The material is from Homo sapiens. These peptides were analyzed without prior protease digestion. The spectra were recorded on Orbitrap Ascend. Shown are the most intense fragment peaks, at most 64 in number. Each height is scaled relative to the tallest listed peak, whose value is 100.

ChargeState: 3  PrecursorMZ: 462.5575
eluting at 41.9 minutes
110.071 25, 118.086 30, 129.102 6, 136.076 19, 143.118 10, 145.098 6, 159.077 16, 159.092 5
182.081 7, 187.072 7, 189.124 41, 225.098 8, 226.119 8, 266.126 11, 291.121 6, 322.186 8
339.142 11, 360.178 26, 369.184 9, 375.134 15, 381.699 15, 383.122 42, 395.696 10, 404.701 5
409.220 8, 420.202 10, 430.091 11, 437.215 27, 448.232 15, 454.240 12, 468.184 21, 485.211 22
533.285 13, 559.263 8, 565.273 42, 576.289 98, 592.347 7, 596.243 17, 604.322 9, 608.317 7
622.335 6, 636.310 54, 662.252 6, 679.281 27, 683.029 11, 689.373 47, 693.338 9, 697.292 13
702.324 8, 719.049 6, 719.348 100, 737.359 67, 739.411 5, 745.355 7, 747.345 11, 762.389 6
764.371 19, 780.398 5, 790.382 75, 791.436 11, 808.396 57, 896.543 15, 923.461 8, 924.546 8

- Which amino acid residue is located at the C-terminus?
  Tryptophan, i.e. W.

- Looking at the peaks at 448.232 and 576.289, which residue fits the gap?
  The observed gap, 128.057, agrees with the residue mass of glutamine (Q), 128.059.

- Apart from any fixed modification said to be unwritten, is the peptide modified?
  Nope.

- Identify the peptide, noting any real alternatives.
  HSNEQTLQRSW (prob. 99%)

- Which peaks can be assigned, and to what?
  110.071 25 Imm-H, 118.086 30 none, 129.102 6 none, 136.076 19 none, 143.118 10 none, 145.098 6 none, 159.077 16 none, 159.092 5 Imm-W
182.081 7 none, 187.072 7 none, 189.124 41 none, 225.098 8 b2, 226.119 8 none, 266.126 11 none, 291.121 6 none, 322.186 8 none
339.142 11 b3, 360.178 26 none, 369.184 9 none, 375.134 15 none, 381.699 15 none, 383.122 42 none, 395.696 10 none, 404.701 5 none
409.220 8 none, 420.202 10 none, 430.091 11 none, 437.215 27 none, 448.232 15 y3, 454.240 12 none, 468.184 21 b4, 485.211 22 none
533.285 13 none, 559.263 8 y4-NH3, 565.273 42 none, 576.289 98 y4, 592.347 7 none, 596.243 17 b5, 604.322 9 none, 608.317 7 none
622.335 6 none, 636.310 54 none, 662.252 6 none, 679.281 27 b6-H2O, 683.029 11 none, 689.373 47 y5, 693.338 9 none, 697.292 13 b6
702.324 8 none, 719.049 6 none, 719.348 100 none, 737.359 67 none, 739.411 5 none, 745.355 7 none, 747.345 11 none, 762.389 6 none
764.371 19 none, 780.398 5 none, 790.382 75 none, 791.436 11 none, 808.396 57 none, 896.543 15 none, 923.461 8 none, 924.546 8 none

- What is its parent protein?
  Serine/threonine/tyrosine-interacting-like protein 1 (STYXL1, Q9Y6J8), residues 263 to 273.

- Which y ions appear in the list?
  y3, y4 and y5.

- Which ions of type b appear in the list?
  b2, b3, b4, b5 and b6.

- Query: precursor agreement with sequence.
  m/z (calc) = 462.5567; error = +1.7 ppm.